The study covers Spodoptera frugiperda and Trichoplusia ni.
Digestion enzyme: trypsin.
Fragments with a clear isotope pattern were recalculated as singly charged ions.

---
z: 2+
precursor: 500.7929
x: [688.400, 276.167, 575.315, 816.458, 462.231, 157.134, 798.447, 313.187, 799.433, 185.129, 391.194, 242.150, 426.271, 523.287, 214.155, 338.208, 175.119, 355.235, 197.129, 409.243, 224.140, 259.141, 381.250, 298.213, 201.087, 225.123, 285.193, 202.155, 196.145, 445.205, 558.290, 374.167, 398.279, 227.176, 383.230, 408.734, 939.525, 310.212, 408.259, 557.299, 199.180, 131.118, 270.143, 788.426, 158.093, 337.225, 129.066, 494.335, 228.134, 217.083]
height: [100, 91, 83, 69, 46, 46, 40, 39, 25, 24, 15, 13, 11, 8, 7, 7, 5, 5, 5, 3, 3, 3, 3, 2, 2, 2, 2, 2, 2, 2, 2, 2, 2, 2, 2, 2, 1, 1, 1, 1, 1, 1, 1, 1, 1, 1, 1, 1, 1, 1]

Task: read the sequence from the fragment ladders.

Since the precursor at m/z 500.7929 has charge 2+, its neutral mass is 999.571 Da.

Reading the y ions from the C-terminus, with water plus a proton (19.018) as the start:
y1 175.119: +156.101 = R
y2 276.167: +101.048 = T
y3 391.194: +115.027 = D
y4 462.231: +71.037 = A
y5 575.315: +113.084 = L/I
y6 688.400: +113.085 = L/I
y7 816.458: +128.058 = Q
Remainder from the last y ion to MH+: 184.12 = a gap, perhaps A + L/I

From the N-terminus, the b series, with one proton (1.007) as its origin:
b2 185.129: +184.122 = a gap, perhaps A + L/I
b3 313.187: +128.058 = Q
b4 426.271: +113.084 = L/I

These singly charged ions give only part of the sequence: (184.122 Da)QLLADTR. L = Leu or Ile.

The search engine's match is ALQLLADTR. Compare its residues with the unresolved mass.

AL weighs 184.121, for the gap of 184.122.
Calculated mass 999.571 Da; observed 999.571 Da.

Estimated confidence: 0.99
Fragment matches: [(175.119, "y1"), (276.167, "y2"), (391.194, "y3"), (462.231, "y4"), (575.315, "y5"), (688.400, "y6"), (816.458, "y7"), (408.734, "y7²⁺"), (185.129, "b2"), (313.187, "b3"), (426.271, "b4"), (158.093, "y1-NH3"), (259.141, "y2-NH3"), (374.167, "y3-NH3"), (445.205, "y4-NH3"), (557.299, "y5-H2O"), (558.290, "y5-NH3"), (798.447, "y7-H2O"), (799.433, "y7-NH3"), (408.259, "b4-H2O"), (409.243, "b4-NH3"), (157.134, "a2"), (285.193, "a3"), (398.279, "a4"), (199.180, "internal LL-CO"), (214.155, "internal LQ-CO"), (217.083, "internal DT"), (227.176, "internal LL"), (242.150, "internal LQ"), (298.213, "internal LLA"), (355.235, "internal LQL")]